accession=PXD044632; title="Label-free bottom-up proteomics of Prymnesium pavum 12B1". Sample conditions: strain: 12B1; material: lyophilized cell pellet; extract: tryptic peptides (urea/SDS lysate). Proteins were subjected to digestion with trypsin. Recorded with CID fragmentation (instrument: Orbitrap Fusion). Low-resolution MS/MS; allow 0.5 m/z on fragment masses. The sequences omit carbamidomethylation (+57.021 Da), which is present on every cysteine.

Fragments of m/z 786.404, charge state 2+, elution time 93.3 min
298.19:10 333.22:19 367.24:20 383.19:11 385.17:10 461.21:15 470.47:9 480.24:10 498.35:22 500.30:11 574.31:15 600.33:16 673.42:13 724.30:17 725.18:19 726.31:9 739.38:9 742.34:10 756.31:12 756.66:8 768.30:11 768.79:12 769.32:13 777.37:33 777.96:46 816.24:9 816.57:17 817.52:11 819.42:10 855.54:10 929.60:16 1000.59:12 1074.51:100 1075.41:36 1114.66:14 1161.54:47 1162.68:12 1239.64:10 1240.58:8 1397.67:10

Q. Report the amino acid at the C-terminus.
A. Arginine (R).

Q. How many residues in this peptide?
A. Residues: 14.

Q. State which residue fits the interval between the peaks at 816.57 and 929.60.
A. The peaks are 113.03 apart, matching leucine or isoleucine (L/I) with residue mass 113.08.

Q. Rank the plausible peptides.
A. DQLTNAINQLQGTR (confidence 0.99)

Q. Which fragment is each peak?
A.
  333.22 y3
  461.21 y4
  574.31 y5
  816.57 y7
  929.60 y8
  1000.59 y9
  1114.66 y10
  756.31 b7
  1239.64 b11
  1397.67 b13
  739.38 b7-NH3
  777.37 p-H2O++
  817.52 y7 isotope
  1240.58 b11 isotope